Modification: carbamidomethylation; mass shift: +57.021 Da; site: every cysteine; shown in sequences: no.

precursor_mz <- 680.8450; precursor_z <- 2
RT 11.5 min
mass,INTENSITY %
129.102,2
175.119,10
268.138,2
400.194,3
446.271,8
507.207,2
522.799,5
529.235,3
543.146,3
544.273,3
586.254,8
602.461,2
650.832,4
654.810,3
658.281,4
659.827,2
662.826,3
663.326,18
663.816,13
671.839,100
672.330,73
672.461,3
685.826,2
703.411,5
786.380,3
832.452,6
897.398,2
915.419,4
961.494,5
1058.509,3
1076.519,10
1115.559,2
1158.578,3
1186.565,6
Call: QRDEEKESLAR (99%)
Modifications: none; Formula: C54H93N19O22; Precursor error: +0.9 ppm; Cleavages seen: 7 of 10; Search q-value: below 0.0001; Taxon: Toxoplasma gondii; Precursor neutral mass: 1359.675 Da; Residues whose order the peaks leave open: Q1-R2, S8-A10
Fragment ions:
* 175.119 = y(1)
* 268.138 = b(2)-NH3
* 400.194 = b(3)
* 446.271 = y(4)
* 529.235 = b(4)
* 658.281 = b(5)
* 671.839 = precursor-H2O^2
* 672.330 = precursor-NH3^2
* 703.411 = y(6)
* 786.380 = b(6)
* 832.452 = y(7)
* 897.398 = b(7)-H2O
* 915.419 = b(7)
* 961.494 = y(8)
* 1058.509 = y(9)-H2O
* 1076.519 = y(9)
* 1158.578 = a(10)
* 1186.565 = b(10)

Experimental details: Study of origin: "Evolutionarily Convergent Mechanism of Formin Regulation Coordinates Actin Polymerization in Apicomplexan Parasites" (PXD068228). Source species: Toxoplasma gondii ME49. Sample conditions: strain: ME49; extract: in-gel tryptic digest. The proteins underwent trypsin digestion. MS used: Orbitrap Eclipse.